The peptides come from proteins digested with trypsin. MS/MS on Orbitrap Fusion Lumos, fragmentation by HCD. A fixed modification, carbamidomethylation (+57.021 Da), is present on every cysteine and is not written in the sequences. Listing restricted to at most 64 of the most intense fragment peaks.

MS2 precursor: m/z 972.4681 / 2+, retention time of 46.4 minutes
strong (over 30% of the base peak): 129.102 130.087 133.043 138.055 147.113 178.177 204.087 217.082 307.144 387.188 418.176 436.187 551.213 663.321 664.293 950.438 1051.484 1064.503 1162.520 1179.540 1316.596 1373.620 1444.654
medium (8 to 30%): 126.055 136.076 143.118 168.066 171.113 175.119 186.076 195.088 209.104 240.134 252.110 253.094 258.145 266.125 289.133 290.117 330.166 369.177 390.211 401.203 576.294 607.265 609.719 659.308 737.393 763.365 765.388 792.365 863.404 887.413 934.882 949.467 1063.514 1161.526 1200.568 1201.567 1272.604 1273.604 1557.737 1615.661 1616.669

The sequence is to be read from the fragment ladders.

The precursor, m/z 972.4681 with charge state 2+, has neutral mass 1942.922 Da.

With water plus a proton (19.018) as the starting point, the y ladder from the C-terminus reads:
y1 175.119: +156.101 = R
y? 390.211: +215.092 = a gap that could be N + T, or Q + S
y? 576.294: +186.083 = W
y? 663.321: +87.027 = S
y? 792.365: +129.044 = E
y? 863.404: +71.039 = A
y? 950.438: +87.034 = S
y? 1051.484: +101.046 = T
y? 1179.540: +128.056 = Q
y? 1316.596: +137.056 = H
y? 1373.620: +57.024 = G
y? 1444.654: +71.034 = A
y? 1557.737: +113.083 = L/I
Interval from the last y ion to the full peptide (MH+): 386.19 = a gap, not read here

Start at 1.007 (a proton) and follow the b series from the N-terminus:
b2 171.113: +170.106 = a gap that could be A + V, or G + L/I
b3 258.145: +87.032 = S
b4 387.188: +129.043 = E
b? 765.388: +378.200 = a gap, not read here

That gives (170.106 Da)SELAGHQTSAESW(215.092 Da)R; these steps do not settle the rest. Each L may be isoleucine.

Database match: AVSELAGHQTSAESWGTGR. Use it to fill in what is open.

The gap of 170.106 is AV, calculated 170.106.
The gap of 215.092 is GTG, calculated 215.091.
The peptide's calculated mass is 1942.913 Da.

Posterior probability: 0.99
Interpreted peaks:
143.12 → a2
171.11 → b2
175.12 → y1
195.09 → internal GH
217.08 → internal SE
240.13 → b3-H2O
258.15 → b3
266.13 → internal HQ
330.17 → internal SEL
369.18 → b4-H2O
387.19 → b4
390.21 → y4
401.20 → internal SELA
576.29 → y5
663.32 → y6
737.39 → a8
765.39 → b8
792.37 → y7
863.40 → y8
887.41 → y17^2+
950.44 → y9
1051.48 → y10
1063.51 → b11-H2O
1064.50 → b11-NH3
1161.53 → y11-H2O
1162.52 → y11-NH3
1179.54 → y11
1316.60 → y12
1373.62 → y13
1444.65 → y14
1557.74 → y15